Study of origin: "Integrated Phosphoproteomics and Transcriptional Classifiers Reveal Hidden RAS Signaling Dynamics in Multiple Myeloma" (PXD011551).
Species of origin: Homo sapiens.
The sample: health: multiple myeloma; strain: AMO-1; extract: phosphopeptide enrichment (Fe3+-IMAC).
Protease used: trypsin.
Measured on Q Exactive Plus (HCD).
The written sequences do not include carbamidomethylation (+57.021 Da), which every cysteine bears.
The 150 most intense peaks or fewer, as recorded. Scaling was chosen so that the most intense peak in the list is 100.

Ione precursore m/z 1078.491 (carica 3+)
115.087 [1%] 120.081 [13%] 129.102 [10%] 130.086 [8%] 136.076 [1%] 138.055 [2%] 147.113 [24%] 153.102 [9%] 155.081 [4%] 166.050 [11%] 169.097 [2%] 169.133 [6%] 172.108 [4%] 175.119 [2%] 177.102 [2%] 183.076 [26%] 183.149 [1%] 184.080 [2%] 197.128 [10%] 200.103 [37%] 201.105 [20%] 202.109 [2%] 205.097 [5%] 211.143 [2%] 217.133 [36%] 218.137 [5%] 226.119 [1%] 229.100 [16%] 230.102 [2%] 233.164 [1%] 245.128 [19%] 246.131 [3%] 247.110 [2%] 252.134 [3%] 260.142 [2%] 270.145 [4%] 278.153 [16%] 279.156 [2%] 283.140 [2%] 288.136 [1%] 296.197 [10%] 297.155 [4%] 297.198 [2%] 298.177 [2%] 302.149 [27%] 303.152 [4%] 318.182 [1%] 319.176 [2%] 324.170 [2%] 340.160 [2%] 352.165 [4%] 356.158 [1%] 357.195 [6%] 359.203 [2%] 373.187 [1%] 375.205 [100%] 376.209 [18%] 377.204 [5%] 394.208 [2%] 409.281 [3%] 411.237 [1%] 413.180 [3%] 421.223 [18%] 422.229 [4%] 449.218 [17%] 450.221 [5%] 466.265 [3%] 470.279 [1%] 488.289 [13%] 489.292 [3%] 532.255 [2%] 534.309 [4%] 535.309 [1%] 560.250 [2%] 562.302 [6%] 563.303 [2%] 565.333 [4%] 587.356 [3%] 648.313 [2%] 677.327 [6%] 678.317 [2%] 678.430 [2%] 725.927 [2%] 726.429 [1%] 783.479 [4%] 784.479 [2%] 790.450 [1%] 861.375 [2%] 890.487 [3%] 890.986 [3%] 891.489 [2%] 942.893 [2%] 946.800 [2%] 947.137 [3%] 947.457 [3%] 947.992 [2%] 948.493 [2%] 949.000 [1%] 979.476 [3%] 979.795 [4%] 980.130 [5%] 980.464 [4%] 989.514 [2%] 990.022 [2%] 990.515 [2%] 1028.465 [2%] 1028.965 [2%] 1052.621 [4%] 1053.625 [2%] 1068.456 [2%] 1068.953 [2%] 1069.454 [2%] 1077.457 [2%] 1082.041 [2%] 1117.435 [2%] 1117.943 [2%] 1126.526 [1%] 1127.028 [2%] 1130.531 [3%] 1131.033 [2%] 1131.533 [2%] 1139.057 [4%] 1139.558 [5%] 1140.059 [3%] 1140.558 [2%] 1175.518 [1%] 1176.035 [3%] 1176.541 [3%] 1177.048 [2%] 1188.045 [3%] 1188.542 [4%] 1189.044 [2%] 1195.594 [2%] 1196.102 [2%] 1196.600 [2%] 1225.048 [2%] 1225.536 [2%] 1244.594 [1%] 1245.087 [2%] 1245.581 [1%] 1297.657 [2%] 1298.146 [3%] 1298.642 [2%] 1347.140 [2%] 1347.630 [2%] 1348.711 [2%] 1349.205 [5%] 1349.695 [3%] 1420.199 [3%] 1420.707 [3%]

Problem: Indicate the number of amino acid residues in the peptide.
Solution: 28 amino acid residues.

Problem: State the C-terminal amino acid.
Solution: K = lysine.

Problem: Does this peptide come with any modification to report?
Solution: Yes. Modification list: phosphorylation on S9 and phosphorylation on T11.

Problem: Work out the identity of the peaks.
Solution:
147.113: y1
278.153: y2
375.205: y3
488.289: y4
587.356: y5
783.479: y7
1052.621: y10
725.927: y13^2
790.450: y14^2
890.487: y16^2
947.992: y17^2
200.103: b2
297.155: b3
648.313: b6
129.102: y1-18
130.086: y1-17
260.142: y2-18
357.195: y3-18
470.279: y4-18
989.514: y18-98^2
1130.531: y20-98^2
1188.045: y21-98^2
1244.594: y22-98^2
183.076: b2-17
172.108: a2
169.097: internal PA
169.133: internal PV-28
177.102: internal FG-28
183.149: internal IP-28
197.128: internal PV
201.105: internal PM-28
205.097: internal FG
211.143: internal IP
217.133: internal PF-28
226.119: internal QP
229.100: internal PM
245.128: internal PF
252.134: internal PAT-18
270.145: internal PAT
296.197: internal PVV
298.177: internal TPV
302.149: internal PFG
318.182: internal GFI
352.165: internal FGF
373.187: internal QPF
409.281: internal PVVI
449.218: internal PFGF
466.265: internal PATPV
562.302: internal PFGFI
565.333: internal PATPVV
677.327: internal PFGFID
120.081: imm F
184.080: b2-17 M+1
202.109: internal PM-28 M+1
218.137: internal PF-28 M+1
230.102: internal PM M+1
246.131: internal PF M+1
279.156: y2 M+1
297.198: internal PVV M+1
303.152: internal PFG M+1
376.209: y3 M+1
450.221: internal PFGF M+1
489.292: y4 M+1
563.303: internal PFGFI M+1
726.429: y13^2 M+1
784.479: y7 M+1
890.986: y16^2 M+1
891.489: y16^2 M+2
948.493: y17^2 M+1
949.000: y17^2 M+2
990.022: y18-98^2 M+1
990.515: y18-98^2 M+2
1053.625: y10 M+1
1131.033: y20-98^2 M+1
1131.533: y20-98^2 M+2
1188.542: y21-98^2 M+1
1189.044: y21-98^2 M+2
1245.087: y22-98^2 M+1
1245.581: y22-98^2 M+2

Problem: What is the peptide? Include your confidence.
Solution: AQPFGFIDS(ph)DT(ph)DAEEERIPATPVVIPMK
Probability correct: 0.99

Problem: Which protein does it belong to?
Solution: Mediator of DNA damage checkpoint protein 1 (MDC1, Q14676), residues 321 to 348.

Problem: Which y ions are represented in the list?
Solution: y1, y2, y3, y4, y5, y7, y10, y13, y14, y16 and y17.

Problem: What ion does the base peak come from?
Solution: m/z 375.205: y3, the last 3 residues (PMK), charge 1+.